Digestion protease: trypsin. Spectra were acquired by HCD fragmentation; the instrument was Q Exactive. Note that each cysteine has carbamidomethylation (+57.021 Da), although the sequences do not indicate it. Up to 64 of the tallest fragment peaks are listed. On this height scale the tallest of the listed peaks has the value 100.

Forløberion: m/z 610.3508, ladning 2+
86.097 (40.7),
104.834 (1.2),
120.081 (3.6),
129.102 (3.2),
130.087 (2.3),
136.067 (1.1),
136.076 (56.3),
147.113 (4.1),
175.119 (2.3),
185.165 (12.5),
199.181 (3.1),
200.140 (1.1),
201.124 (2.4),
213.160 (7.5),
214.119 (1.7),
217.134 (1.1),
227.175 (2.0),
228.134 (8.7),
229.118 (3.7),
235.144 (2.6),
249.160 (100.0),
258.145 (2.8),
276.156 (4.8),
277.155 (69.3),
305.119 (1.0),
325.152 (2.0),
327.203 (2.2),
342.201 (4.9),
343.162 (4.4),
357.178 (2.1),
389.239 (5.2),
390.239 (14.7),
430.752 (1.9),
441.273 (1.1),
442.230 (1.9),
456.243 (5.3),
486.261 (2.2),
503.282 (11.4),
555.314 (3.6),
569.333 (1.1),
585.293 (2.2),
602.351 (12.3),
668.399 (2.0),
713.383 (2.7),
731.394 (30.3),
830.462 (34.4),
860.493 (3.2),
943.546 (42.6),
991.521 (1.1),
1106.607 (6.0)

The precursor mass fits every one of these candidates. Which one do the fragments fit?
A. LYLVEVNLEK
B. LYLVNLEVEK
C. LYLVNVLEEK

LYLVEVNLEK, option A. Matched b and y ions by option: 11 for A, 8 for B and 8 for C.

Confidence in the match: 99%
Marked peaks:
86.097	L/I immonium
129.102	y_1-H2O
130.087	y_1-NH3
136.076	Y immonium
147.113	y_1
185.165	int. LV-CO
200.140	int. NL-CO
201.124	int. VE-CO
213.160	int. LV
214.119	int. VN
228.134	int. NL
229.118	int. VE
249.160	a_2
258.145	y_2-H2O
276.156	y_2
277.155	b_2
325.152	int. EVN-H2O
327.203	int. VNL
342.201	int. LVE
343.162	int. EVN
357.178	int. NLE
389.239	y_3
390.239	b_3
441.273	int. LVEV
442.230	int. VEVN
456.243	int. EVNL
486.261	y_4-NH3
503.282	y_4
602.351	y_5
713.383	y_6-H2O
731.394	y_6
830.462	y_7
943.546	y_8
1106.607	y_9